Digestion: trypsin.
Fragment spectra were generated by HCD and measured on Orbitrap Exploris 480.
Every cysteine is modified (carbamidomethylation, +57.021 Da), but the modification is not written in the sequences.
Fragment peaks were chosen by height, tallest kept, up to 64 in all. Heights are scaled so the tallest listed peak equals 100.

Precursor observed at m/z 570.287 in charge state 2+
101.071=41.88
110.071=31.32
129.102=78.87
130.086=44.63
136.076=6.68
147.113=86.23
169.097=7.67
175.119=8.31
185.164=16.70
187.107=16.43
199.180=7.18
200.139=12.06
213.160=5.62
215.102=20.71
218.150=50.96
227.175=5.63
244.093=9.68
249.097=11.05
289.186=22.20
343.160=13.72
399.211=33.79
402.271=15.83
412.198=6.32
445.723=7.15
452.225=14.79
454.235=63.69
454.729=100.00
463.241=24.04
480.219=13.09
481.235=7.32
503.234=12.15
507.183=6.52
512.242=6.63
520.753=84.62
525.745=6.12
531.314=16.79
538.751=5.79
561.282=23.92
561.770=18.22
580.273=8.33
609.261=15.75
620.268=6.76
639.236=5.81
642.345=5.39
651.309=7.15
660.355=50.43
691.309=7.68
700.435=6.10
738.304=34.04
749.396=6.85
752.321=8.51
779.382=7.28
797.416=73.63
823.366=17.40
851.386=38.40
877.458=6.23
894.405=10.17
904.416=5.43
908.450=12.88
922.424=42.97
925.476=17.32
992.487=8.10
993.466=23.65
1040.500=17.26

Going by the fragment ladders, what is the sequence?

In neutral form, the 2+ precursor at m/z 570.287 has a mass of 1138.559 Da.

y ladder as read from the C-terminus, with water plus a proton (19.018) as the base:
y1 147.113: +128.095 = K
y2 218.150: +71.037 = A
y3 289.186: +71.036 = A
y4 402.271: +113.085 = L/I
y5 531.314: +129.043 = E
y6 660.355: +129.041 = E
y7 797.416: +137.061 = H
y8 925.476: +128.060 = Q
y9 1040.500: +115.024 = D
How far from the last y ion to MH+? 99.07 = V

b ladder from the N-terminus, baseline proton = 1.007:
b2 215.102: +214.095 = a gap consistent with D + V
b3 343.160: +128.058 = Q
b4 480.219: +137.059 = H
b5 609.261: +129.042 = E
b6 738.304: +129.043 = E
b7 851.386: +113.082 = L/I
b8 922.424: +71.038 = A
b9 993.466: +71.042 = A
Remaining mass between the last b ion and MH+ - H2O: 128.09 = K

The peptide assignment is VDQHEELAAK, for which the calculated mass is 1138.562 Da. The steps do not tell L from I, so the letters chosen there are not shown by the ladders.

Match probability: 0.99
Fragment assignments: 101.07 is Q immonium, 110.07 is H immonium, 129.10 is y1-H2O, 130.09 is y1-NH3, 147.11 is y1, 187.11 is a2, 200.14 is y2-H2O, 215.10 is b2, 218.15 is y2, 244.09 is int. DQ, 289.19 is y3, 343.16 is b3, 399.21 is y7^2, 402.27 is y4, 452.23 is a4, 454.24 is y8-H2O^2, 454.73 is y8-NH3^2, 463.24 is y8^2, 480.22 is b4, 512.24 is y9-NH3^2, 520.75 is y9^2, 531.31 is y5, 561.28 is precursor-H2O^2, 561.77 is precursor-NH3^2, 609.26 is b5, 642.35 is y6-H2O, 660.36 is y6, 738.30 is b6, 797.42 is y7, 851.39 is b7, 904.42 is b8-H2O, 908.45 is y8-NH3, 922.42 is b8, 925.48 is y8, 993.47 is b9, 1040.50 is y9